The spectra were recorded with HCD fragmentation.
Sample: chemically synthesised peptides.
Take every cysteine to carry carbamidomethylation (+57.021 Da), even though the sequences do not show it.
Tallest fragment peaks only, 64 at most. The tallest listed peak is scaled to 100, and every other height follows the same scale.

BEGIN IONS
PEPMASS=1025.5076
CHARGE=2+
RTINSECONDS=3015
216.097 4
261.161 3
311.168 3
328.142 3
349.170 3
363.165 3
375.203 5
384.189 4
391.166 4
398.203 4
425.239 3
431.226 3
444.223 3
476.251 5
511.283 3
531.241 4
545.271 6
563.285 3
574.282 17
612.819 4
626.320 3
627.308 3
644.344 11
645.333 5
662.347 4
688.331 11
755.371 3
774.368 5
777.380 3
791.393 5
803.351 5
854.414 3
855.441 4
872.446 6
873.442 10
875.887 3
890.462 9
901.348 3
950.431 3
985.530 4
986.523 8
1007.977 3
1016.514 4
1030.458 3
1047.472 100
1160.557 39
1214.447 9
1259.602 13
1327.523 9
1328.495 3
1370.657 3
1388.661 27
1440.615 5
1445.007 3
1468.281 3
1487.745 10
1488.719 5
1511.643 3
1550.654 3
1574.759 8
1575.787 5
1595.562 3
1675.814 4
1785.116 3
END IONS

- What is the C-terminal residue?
  K = lysine.

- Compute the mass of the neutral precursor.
  The expression (m/z − 1.00728) × 2 evaluates to 2049.001 Da.

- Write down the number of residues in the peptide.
  It has 18 residues.

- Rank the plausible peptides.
  LFNTSVEVLPFDNPQSDK 0.99

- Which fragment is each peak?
  int NT (216.10); b2 (261.16); y3 (349.17); int FNT (363.17); b3 (375.20); b4 (476.25); b5-H2O (545.27); b5 (563.29); y5 (574.28); b6-H2O (644.34); b6-NH3 (645.33); b6 (662.35); y6 (688.33); b7-NH3 (774.37); b7 (791.39); y7 (803.35); b8-H2O (872.45); b8-NH3 (873.44); b8 (890.46); y8 (950.43); b9-H2O (985.53); b9-NH3 (986.52); prec-H2O++ (1016.51); y9-NH3 (1030.46); y9 (1047.47); y10 (1160.56); y11 (1259.60); y12-H2O (1370.66); y12 (1388.66); y13 (1487.75); y14 (1574.76); y15 (1675.81)

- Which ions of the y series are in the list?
  y3, y5, y6, y7, y8, y9, y10, y11, y12, y13, y14 and y15.

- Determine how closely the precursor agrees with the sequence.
  m/z (calc) = 1025.5100; error = -2.4 ppm.